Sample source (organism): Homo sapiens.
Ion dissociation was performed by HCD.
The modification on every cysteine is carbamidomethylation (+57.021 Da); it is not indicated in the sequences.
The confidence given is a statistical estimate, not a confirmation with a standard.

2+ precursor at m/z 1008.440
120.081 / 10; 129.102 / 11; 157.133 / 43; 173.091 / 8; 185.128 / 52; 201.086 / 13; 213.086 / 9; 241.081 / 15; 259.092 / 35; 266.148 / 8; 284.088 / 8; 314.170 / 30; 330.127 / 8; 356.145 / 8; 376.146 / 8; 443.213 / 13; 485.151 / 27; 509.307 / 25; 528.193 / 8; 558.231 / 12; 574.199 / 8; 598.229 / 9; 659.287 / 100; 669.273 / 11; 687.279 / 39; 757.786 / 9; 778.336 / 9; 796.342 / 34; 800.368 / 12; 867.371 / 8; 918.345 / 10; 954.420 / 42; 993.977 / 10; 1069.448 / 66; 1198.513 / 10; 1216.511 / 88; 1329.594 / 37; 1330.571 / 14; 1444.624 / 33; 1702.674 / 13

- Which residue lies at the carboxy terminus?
  L/I = leucine or isoleucine.

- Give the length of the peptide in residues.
  Length: 18 residues.

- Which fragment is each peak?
  y6 = 659.287 | y7 +H = 796.342 | y8 +A = 867.371 | y9 +S = 954.420 | y10 +D = 1069.448 | y11 +F = 1216.511 | y12 +L = 1329.594 | y13 +D = 1444.624 | b2 +LA = 185.128 | b3 +E = 314.170 | b4 +E = 443.213 | b6 +ED = 687.279 | b7 +L = 800.368 | y7-18 = 778.336 | y11-18 = 1198.513 | b6-18 = 669.273 | a2 = 157.133 | internal-AE-28 = 173.091 | internal-AE = 201.086 | internal-EE-18 = 241.081 | internal-EE = 259.092 | internal-AEE = 330.127 | internal-PEE = 356.145 | internal-PEEGD = 528.193 | imm(F) = 120.081

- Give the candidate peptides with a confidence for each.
  LAEEEDLFDSAHPEEGDL [confident]

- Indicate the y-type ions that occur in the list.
  y6, y7, y8, y9, y10, y11, y12 and y13.

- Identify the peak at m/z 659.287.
  At m/z 659.287: y6, corresponding to the last 6 residues (PEEGDL), charge 1+.

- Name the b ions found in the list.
  b2, b3, b4, b6 and b7.